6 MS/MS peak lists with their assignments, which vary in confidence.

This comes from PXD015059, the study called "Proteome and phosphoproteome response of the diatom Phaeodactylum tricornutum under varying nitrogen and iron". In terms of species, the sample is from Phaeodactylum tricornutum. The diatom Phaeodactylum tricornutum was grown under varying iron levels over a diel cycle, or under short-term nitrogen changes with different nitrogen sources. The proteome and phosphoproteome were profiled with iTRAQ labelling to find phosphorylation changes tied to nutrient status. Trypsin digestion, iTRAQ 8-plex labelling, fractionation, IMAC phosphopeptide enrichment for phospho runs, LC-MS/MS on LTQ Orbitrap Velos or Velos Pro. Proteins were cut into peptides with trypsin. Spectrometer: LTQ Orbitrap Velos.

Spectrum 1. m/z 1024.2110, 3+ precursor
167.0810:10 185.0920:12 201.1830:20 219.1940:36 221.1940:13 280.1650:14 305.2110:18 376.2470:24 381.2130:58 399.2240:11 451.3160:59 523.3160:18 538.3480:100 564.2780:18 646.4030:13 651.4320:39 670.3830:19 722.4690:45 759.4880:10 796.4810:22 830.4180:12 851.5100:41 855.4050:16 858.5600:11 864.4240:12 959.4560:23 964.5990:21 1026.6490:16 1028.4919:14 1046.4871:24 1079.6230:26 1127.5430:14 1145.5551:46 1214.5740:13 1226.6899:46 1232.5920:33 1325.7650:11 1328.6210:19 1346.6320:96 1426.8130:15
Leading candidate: [iTRAQ8plex]-AFFC[Carbamidomethyl]ESVSNPSLTVFDLEAISK[iTRAQ8plex] picked at isotope +1 (prob. 99%)
Formula: C125[13C]14H217N31[15N]2O42S
Observed mass: 3069.611 Da (M+1 peak)
Ion assignments: {"y1": 451.3160, "y2": 538.3480, "y3": 651.4320, "y4": 722.4690, "y5": 851.5100, "y6": 964.5990, "y7": 1079.6230, "y8": 1226.6899, "y9": 1325.7650, "y10": 1426.8130, "b1": 376.2470, "b2": 523.3160, "b3": 670.3830, "b4": 830.4180, "b5": 959.4560, "b6": 1046.4871, "b7": 1145.5551, "b8": 1232.5920, "b9": 1346.6320, "b7-H2O": 1127.5430, "b8-H2O": 1214.5740, "b9-H2O": 1328.6210, "int PS-H2O": 167.0810, "int PS": 185.0920, "int PSLT": 399.2240, "whole tag": 305.2110}

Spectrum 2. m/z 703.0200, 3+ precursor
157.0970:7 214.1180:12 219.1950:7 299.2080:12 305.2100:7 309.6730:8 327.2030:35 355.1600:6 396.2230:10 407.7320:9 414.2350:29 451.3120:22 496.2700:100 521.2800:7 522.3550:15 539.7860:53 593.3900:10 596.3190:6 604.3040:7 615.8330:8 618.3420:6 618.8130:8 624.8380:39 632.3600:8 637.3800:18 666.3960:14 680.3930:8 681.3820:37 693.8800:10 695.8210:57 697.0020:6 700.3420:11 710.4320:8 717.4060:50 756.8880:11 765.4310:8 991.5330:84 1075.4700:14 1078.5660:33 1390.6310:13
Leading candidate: [iTRAQ8plex]-TDPVPFAGGNNQ[Deamidated]AGDVSR (prob. 40%); alternatively [iTRAQ8plex]-TDPVPFAGGNN[Deamidated]QAGDVSR (prob. 15%); alternatively [iTRAQ8plex]-TDPVPFAGGN[Deamidated]NQAGDVSR (prob. 10%); alternatively something else (prob. 35%)
Localization is not certain.
Observed mass: 2106.038 Da
Ion assignments for the first candidate: {"y6": 604.3040, "y11": 1075.4700, "y14": 1390.6310, "y14^2": 695.8210, "b2": 521.2800, "b3": 618.3420, "b4": 717.4060, "precursor-H2O^3": 697.0020, "whole tag": 305.2100}

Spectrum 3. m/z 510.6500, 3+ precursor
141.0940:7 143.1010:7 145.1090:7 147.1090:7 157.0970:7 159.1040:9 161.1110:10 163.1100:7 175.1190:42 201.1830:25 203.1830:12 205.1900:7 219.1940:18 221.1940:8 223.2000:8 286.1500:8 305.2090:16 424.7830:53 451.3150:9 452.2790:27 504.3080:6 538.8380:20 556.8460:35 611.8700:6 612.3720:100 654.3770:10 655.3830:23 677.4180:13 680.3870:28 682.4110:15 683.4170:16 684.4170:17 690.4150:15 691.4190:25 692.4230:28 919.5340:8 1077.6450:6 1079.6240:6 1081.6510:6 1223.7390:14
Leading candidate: [iTRAQ8plex]-FLDK[iTRAQ8plex]IQR picked at isotope +2 (prob. 90%)
Formula: C56[13C]14H118N18[15N]2O17
Observed mass: 1528.928 Da (M+2 peak)
Ion assignments: {"y1": 175.1190, "y4^2": 424.7830, "y6^2": 538.8380, "b1": 452.2790, "b3": 680.3870, "b4^2": 556.8460, "b6^2": 677.4180, "y2-NH3": 286.1500, "precursor-NH3^3": 504.3080, "whole tag": 305.2090}

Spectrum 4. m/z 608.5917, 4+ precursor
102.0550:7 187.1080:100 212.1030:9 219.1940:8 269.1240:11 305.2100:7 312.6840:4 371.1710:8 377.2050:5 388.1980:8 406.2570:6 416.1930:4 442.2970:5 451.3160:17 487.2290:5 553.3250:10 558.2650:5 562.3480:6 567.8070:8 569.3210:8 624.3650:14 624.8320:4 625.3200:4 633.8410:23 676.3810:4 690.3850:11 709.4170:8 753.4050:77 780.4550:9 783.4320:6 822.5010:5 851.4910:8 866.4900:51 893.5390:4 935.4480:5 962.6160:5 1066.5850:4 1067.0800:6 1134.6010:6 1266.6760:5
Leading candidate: [iTRAQ8plex]-TFAEIPNGFAAFK[iTRAQ8plex]EIPA (prob. 99%)
Formula: C101[13C]14H175N25[15N]2O30
Error: -1.3 ppm
Observed mass: 2430.338 Da
Ion assignments: {"y2": 187.1080, "y12^2": 783.4320, "b1": 406.2570, "b2": 553.3250, "b3": 624.3650, "b4": 753.4050, "b5": 866.4900, "b8": 1134.6010, "b14^2": 1066.5850, "int PN": 212.1030, "int PNG": 269.1240, "int PNGF": 416.1930, "int PNGFA": 487.2290, "int PNGFAA": 558.2650, "int K[iTRAQ8plex]E": 562.3480, "int FK[iTRAQ8plex]E": 709.4170, "int AFK[iTRAQ8plex]E": 780.4550, "int FK[iTRAQ8plex]EI": 822.5010, "imm. E": 102.0550, "whole tag": 305.2100, "b14^2+i": 1067.0800}

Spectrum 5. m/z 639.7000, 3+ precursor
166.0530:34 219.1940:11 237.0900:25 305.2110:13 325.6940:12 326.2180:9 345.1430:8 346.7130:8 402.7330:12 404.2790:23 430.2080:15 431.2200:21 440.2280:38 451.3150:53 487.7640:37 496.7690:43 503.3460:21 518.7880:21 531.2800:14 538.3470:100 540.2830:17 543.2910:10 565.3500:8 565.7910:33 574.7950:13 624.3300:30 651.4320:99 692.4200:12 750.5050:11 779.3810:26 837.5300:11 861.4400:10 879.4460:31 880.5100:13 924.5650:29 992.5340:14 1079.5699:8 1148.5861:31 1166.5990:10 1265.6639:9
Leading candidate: [iTRAQ8plex]-DFPNTLSSVLSK[iTRAQ8plex] picked at isotope +1 (prob. 99%)
Formula: C72[13C]14H142N20[15N]2O26
Observed mass: 1916.078 Da (M+1 peak)
Ion assignments: {"y1": 451.3150, "y2": 538.3470, "y3": 651.4320, "y3^2": 326.2180, "y4": 750.5050, "y5": 837.5300, "y6": 924.5650, "b5": 879.4460, "b6": 992.5340, "b7": 1079.5699, "b8": 1166.5990, "b9": 1265.6639, "b5-H2O": 861.4400, "b8-H2O": 1148.5861, "whole tag": 305.2110}

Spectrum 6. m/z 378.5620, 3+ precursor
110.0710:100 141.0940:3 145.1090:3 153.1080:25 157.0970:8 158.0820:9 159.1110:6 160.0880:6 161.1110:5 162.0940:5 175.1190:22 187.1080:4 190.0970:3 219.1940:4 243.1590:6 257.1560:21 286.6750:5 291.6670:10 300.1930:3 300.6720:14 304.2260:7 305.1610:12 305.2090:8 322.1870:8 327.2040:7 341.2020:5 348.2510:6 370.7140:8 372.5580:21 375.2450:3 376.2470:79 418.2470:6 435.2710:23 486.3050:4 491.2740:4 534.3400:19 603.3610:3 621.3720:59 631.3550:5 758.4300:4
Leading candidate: [iTRAQ8plex]-AHSVLFR (prob. 99%)
Formula: C45[13C]7H84N15[15N]O12
Error: -1.6 ppm
Observed mass: 1132.664 Da
Ion assignments: {"y1": 175.1190, "y2": 322.1870, "y3": 435.2710, "y4": 534.3400, "y5": 621.3720, "y6": 758.4300, "b1": 376.2470, "b2^2": 257.1560, "b3^2": 300.6720, "y2-NH3": 305.1610, "y3-NH3": 418.2470, "y5-H2O": 603.3610, "y6-H2O^2": 370.7140, "b3-H2O^2": 291.6670, "b4-H2O^2": 341.2020, "a1": 348.2510, "precursor-H2O^3": 372.5580, "int SV-CO": 159.1110, "int SV": 187.1080, "int SVL": 300.1930, "imm. H": 110.0710}